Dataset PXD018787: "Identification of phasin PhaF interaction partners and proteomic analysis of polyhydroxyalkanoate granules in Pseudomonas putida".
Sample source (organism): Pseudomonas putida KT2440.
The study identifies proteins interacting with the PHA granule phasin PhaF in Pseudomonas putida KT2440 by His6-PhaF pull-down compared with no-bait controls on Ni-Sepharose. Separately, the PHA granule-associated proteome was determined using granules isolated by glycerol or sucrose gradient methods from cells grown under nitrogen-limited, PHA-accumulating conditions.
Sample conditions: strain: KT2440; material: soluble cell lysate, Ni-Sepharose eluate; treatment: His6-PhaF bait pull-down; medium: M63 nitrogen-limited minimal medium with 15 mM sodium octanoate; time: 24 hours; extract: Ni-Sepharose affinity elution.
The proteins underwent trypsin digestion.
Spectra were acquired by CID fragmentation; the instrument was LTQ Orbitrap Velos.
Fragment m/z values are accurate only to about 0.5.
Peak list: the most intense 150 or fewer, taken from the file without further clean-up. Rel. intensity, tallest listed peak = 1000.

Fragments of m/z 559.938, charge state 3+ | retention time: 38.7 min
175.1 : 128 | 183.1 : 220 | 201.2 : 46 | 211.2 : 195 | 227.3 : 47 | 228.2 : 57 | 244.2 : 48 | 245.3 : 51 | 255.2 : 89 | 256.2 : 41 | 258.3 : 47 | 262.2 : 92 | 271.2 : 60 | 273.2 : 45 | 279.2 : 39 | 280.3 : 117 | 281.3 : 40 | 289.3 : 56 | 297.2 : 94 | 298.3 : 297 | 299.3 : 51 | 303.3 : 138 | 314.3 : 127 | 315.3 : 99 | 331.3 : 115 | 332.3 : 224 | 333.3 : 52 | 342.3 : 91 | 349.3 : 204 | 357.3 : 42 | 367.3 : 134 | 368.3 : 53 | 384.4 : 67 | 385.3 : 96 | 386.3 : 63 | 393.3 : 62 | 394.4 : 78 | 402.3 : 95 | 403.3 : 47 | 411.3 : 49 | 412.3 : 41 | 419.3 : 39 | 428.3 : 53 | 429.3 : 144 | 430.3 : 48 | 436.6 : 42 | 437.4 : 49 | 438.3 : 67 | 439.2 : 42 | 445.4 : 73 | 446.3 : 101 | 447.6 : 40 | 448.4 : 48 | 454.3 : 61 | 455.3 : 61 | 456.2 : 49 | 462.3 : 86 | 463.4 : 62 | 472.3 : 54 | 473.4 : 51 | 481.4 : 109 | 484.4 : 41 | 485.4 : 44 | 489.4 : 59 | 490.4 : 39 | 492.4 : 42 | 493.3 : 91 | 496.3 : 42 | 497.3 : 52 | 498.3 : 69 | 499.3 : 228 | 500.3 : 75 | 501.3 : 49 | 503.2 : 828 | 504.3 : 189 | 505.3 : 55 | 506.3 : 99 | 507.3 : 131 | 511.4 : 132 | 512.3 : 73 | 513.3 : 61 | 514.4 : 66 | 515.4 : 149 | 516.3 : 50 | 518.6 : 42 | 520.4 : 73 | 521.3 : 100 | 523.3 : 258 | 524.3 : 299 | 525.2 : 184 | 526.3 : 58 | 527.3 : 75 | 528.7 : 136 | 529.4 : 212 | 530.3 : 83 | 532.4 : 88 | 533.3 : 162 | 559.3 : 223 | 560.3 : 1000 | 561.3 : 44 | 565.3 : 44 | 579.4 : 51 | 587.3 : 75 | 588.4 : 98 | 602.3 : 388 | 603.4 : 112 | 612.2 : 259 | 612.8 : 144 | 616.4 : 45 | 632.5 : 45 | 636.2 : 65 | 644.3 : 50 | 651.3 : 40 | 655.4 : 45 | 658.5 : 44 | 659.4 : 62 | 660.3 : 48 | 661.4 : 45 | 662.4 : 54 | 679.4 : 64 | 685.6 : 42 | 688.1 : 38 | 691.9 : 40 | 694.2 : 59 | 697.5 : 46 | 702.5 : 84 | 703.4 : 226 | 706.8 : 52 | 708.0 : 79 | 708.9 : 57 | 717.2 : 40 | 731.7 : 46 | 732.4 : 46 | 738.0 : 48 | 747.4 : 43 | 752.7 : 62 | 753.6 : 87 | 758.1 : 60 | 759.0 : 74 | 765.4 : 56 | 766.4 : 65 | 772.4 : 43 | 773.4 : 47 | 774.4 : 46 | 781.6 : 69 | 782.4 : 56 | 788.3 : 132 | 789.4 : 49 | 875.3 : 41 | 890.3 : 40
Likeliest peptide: [Carbamidomethyl]-NTEKEGSSWVGGIEK 65%
What each peak is: 402.3 -> b7++ or b3 | 429.3 -> y4-NH3 or y8-H2O++ | 438.3 -> y8++ | 446.3 -> y4 | 503.2 -> y5 | 504.3 -> y5 isotope | 588.4 -> b10++ | 602.3 -> y6 | 603.4 -> y6 isotope | 703.4 -> y13++ | 788.3 -> y7 | 789.4 -> y7 isotope | 890.3 -> b8